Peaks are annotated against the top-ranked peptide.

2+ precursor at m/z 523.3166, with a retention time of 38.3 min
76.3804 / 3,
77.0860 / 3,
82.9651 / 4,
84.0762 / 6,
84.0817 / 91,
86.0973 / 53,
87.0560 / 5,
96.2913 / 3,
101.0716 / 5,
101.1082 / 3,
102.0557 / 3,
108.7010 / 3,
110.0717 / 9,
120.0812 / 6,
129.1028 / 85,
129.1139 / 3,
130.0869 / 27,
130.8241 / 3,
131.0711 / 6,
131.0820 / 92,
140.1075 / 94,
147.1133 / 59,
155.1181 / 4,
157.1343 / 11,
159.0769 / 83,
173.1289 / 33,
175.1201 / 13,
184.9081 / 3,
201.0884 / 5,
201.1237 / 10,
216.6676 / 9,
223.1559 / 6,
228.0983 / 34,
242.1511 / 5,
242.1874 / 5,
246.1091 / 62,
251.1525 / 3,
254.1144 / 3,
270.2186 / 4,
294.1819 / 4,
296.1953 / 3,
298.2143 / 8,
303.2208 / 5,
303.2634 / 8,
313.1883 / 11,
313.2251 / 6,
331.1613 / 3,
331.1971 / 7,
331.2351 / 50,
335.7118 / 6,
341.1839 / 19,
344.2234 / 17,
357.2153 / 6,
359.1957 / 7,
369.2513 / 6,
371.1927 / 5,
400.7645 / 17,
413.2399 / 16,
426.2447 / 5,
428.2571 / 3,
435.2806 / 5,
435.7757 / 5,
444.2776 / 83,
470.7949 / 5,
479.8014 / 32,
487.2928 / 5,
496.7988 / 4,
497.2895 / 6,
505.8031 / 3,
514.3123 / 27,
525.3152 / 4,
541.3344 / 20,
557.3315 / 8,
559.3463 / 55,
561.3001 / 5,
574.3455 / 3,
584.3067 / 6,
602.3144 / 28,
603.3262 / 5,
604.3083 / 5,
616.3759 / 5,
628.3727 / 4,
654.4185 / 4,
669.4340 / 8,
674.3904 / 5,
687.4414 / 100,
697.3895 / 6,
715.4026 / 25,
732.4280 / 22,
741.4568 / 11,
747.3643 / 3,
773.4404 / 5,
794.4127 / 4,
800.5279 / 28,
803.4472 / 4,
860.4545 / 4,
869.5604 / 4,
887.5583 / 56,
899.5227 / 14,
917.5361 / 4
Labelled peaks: y5 (687.4414), a2 (131.0820), immonium K-NH3 (84.0817), y1-H2O (129.1028), b2 (159.0769), b3 (246.1091), y1 (147.1133), y7 (887.5583), y4 (559.3463), immonium L/I (86.0973), y2 (331.2351), b3-H2O (228.0983), SI-CO internal (173.1289), y8 2+ (479.8014), b6 (602.3144), y6 (800.5279), y1-NH3 (130.0869), precursor-H2O 2+ (514.3123), b7 (715.4026), y4-H2O (541.3344), b4-H2O (341.1839), y6 2+ (400.7645), y5 2+ (344.2234), DIK(+56.03) internal (413.2399), b8 (899.5227), SI internal (201.1237), IK(+56.03) internal (298.2143), y5-H2O (669.4340), a4 (331.1971), b4 (359.1957), b6-H2O (584.3067), y5-NH3 2+ (335.7118), IKD internal (357.2153), y2-H2O (313.2251), b7-H2O (697.3895), y8-H2O 2+ (470.7949), y7-H2O 2+ (435.2806), b5 (487.2928), IK internal (242.1874), IK(+56.03)-CO internal (270.2186), immonium K (101.1082)
Leading candidate: SASIKDIK(+56.03)K, good, 90%
Modifications: propionylation on K8; Error: +0.7 ppm; Backbone bonds with an ion: 8 of 8; Species: Homo sapiens; Neutral mass: 1044.619 Da; Order taken from the database: none

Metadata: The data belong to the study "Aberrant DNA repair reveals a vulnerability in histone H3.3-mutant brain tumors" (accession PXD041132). Source species: Homo sapiens. Sample details: strain: U2OS; material: cells (histone gel bands from total extract). The protease here was trypsin. Instrument and fragmentation method: Q Exactive HF, HCD.